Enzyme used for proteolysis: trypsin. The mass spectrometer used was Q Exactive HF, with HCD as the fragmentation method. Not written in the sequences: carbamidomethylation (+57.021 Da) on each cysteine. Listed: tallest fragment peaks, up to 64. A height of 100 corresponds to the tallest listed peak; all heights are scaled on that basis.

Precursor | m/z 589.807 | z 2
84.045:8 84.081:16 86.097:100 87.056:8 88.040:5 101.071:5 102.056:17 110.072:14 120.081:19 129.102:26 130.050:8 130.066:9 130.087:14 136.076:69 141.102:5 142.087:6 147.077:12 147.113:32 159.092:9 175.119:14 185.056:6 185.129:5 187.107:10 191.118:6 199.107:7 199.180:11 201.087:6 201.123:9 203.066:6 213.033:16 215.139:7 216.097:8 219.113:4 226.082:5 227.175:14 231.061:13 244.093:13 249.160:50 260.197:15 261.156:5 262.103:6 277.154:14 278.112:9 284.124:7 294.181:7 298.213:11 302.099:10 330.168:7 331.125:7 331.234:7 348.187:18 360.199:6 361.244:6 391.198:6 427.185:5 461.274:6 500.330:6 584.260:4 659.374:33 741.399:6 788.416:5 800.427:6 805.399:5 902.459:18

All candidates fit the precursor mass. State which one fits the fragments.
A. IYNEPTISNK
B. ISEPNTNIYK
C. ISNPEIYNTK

Answer: A, IYNEPTISNK. Matched b and y ion counts: 9 for A, 3 for B and 2 for C.

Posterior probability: 0.99
Peak assignments: 84.045 -> imm(E-H2O), 84.081 -> imm(K-NH3), 86.097 -> imm(L/I), 87.056 -> imm(N), 102.056 -> imm(E), 129.102 -> y1-H2O, 130.087 -> y1-NH3, 136.076 -> imm(Y), 147.113 -> y1, 199.107 -> int. PT, 201.123 -> int. IS, 215.139 -> int. TI, 216.097 -> int. NE-CO, 226.082 -> int. NE-H2O, 244.093 -> int. NE, 249.160 -> a2, 261.156 -> y2, 277.154 -> b2, 278.112 -> int. YN, 348.187 -> y3, 391.198 -> b3, 461.274 -> y4, 659.374 -> y6, 788.416 -> y7, 902.459 -> y8